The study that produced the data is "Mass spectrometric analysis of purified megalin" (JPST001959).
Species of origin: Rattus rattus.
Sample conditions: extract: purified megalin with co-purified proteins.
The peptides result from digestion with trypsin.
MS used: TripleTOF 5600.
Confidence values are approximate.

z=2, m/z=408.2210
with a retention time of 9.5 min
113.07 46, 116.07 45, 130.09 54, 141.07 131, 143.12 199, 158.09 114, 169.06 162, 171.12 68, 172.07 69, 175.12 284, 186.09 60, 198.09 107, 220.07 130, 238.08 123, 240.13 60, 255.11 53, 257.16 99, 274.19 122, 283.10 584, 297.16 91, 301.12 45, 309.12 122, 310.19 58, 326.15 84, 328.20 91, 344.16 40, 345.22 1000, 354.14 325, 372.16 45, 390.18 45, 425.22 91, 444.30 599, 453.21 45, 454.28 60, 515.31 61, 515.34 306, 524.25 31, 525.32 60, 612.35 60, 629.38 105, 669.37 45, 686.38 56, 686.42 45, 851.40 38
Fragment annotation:
y1 175.12
y2 274.19
y3 345.22
y4 444.30
y5 515.34
y6 629.38
y7 686.38
b3 301.12
b4 372.16
y1-NH3 158.09
y2-NH3 257.16
y3-NH3 328.20
y6-NH3 612.35
y7-NH3 669.37
b2-H2O 169.06
b3-H2O 283.10
b4-H2O 354.14
b5-H2O 453.21
b6-H2O 524.25
a4 344.16
int AV 171.12
int GN 172.07
int NA 186.09
Putative peptide: EGNAVAVR (high)
Modified residues: none
Chemical formula: C33H58N12O12
Calculated mass: 814.4297 Da
Precursor mass error: -2.8 ppm
Bond coverage: 7 of 7
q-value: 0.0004
From protein: Scaffold protein ILK (Ilk, Q99J82)
Position in protein: 10-17
Order taken from the database: none